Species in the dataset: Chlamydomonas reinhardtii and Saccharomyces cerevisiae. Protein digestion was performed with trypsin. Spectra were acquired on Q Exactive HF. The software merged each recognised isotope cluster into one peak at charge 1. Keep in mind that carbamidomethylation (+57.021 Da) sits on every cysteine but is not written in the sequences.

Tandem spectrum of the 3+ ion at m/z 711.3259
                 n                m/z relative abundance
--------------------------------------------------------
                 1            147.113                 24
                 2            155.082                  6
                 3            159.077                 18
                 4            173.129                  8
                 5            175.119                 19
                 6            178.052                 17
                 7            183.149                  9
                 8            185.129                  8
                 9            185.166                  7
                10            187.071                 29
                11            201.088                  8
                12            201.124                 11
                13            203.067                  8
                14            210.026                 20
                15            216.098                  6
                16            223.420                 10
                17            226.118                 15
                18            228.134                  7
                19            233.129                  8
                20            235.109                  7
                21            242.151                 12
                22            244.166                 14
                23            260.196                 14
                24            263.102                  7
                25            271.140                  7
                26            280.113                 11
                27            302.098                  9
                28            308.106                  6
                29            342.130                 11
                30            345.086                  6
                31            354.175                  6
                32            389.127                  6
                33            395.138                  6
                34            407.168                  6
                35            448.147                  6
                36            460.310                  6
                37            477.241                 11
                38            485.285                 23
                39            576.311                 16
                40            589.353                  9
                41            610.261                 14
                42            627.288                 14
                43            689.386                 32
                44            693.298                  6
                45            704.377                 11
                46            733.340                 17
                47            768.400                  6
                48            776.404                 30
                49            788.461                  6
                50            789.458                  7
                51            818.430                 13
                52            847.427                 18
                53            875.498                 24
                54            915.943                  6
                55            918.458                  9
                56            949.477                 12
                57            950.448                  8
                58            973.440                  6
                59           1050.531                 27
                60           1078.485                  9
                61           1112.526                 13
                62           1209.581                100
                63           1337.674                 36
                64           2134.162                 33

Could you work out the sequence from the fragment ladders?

The precursor m/z of 711.3259 at charge 3+ translates to a neutral mass of 2130.956 Da.

In the y series, reading runs from the C-terminus and begins at water plus a proton (19.018):
y1 147.113: +128.095 = K
y2 260.196: +113.083 = L/I
y4 460.310: +200.114 = a gap (could be L/I + S, or T + V, in either order)
y5 589.353: +129.043 = E
y6 704.377: +115.024 = D
y7 818.430: +114.053 = N
y8 949.477: +131.047 = M
y9 1112.526: +163.049 = Y
y10 1209.581: +97.055 = P
y11 1337.674: +128.093 = K
What is left from the last y ion to MH+: 794.29 = an unread stretch

The b ladder begins at 1.007 (a proton) and is read from the N-terminus:
b ion 187.071: +186.064 = a gap (could be W, or A + D, or E + G, in either order)
b ion 302.098: +115.027 = D
b ion 389.127: +87.029 = S

The complement of y 1337.674 lies 406.17 from b 389.127: an unread stretch

These steps get as far as <186.064>DS<406.17>KPYMNDE<200.114>LK, leaving the gaps open. L stands for leucine or isoleucine, which have the same mass.

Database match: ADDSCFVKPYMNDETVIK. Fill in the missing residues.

186.064 Da is AD, whose residues add up to 186.064.
406.17 Da is C[Carbamidomethyl]FV, whose residues add up to 406.167.
200.114 Da is TV, whose residues add up to 200.116.
Calculated mass 2130.960 Da; observed 2130.956 Da.

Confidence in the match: 99%
Peaks accounted for:
m/z 147.113: y1
m/z 159.077: a2
m/z 187.071: b2
m/z 260.196: y2
m/z 302.098: b3
m/z 389.127: b4
m/z 395.138: int(SCF)
m/z 460.310: y4
m/z 589.353: y5
m/z 704.377: y6
m/z 818.430: y7
m/z 915.943: y15++
m/z 949.477: y8
m/z 973.440: y16++
m/z 1112.526: y9
m/z 1209.581: y10
m/z 1337.674: y11